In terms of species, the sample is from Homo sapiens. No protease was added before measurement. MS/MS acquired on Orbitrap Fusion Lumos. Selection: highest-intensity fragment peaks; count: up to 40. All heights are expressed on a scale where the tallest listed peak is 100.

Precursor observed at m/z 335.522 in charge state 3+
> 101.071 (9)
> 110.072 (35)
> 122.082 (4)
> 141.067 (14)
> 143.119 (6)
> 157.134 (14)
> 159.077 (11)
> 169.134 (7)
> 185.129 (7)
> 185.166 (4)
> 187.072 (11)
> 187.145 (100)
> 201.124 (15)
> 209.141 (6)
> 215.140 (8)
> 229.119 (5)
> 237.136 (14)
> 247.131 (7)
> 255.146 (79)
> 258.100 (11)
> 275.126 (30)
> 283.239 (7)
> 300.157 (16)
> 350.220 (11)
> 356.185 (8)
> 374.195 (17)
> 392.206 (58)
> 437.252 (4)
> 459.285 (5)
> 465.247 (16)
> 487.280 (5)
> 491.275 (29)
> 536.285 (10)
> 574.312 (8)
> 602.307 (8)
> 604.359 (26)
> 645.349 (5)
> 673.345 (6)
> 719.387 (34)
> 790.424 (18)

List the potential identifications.
#1 TLADLVHHV 99%

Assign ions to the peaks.
imm. H at 110.072, internal LA-28 at 157.134, internal AD-28 at 159.077, internal LA at 185.129, internal AD at 187.072, a2 at 187.145, internal DL-28 at 201.124, b2 at 215.140, internal DL at 229.119, y2-18 at 237.136, internal HH-28 at 247.131, y2 at 255.146, internal HH at 275.126, internal LAD at 300.157, internal LVH at 350.220, y3-18 at 374.195, y3 at 392.206, internal DLVH at 465.247, internal LVHH at 487.280, y4 at 491.275, y5 at 604.359, y6 at 719.387, y7 at 790.424